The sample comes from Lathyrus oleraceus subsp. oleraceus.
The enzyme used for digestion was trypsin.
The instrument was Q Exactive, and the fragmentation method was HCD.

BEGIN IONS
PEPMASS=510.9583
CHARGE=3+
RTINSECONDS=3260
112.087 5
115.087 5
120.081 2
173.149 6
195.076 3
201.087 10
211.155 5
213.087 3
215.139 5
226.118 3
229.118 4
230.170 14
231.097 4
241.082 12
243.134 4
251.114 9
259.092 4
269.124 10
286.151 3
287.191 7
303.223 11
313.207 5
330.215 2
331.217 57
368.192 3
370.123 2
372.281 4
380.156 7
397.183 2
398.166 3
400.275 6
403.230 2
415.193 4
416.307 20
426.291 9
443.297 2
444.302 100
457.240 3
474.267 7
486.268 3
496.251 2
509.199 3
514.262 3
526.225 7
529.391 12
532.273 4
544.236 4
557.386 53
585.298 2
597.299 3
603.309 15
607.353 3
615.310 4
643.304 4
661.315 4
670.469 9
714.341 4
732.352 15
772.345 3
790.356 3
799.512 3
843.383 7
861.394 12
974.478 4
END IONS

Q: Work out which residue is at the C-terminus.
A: The residue is alanine (A).

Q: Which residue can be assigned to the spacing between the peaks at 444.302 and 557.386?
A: The difference is 113.084, which corresponds to leucine or isoleucine (L/I), residue mass 113.084.

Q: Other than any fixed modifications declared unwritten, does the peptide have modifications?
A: Yes: a TMT 6/10/11-plex tag on the N-terminus.

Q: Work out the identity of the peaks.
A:
474.267  y4
603.309  y5 +E
732.352  y6 +E
861.394  y7 +E
974.478  y8 +L
331.217  b1 +[TMT6plex]-T
444.302  b2 +L
557.386  b3 +I
670.469  b4 +L
799.512  b5 +E
607.353  b8++ +EER
201.087  y2-H2O
457.240  y4-NH3
585.298  y5-H2O
714.341  y6-H2O
843.383  y7-H2O
426.291  b2-H2O
303.223  a1
416.307  a2
529.391  a3
215.139  int. LE-CO
229.118  int. VE
231.097  int. EE-CO
241.082  int. EE-H2O
243.134  int. LE
259.092  int. EE
286.151  int. ER
397.183  int. EER-H2O
415.193  int. EER
514.262  int. EERV
544.236  int. EEER
112.087  immonium R-NH3
230.170  intact tag

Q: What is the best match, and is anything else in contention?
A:
#1 [TMT6plex]-TLILEEERVEA (confidence 99%)

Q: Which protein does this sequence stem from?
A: Small ribosomal subunit protein uS5 (KIW84_061277, A0A9D4W535, Pisum sativum), residues 267 to 277; it is shared, with other genes numbering 1.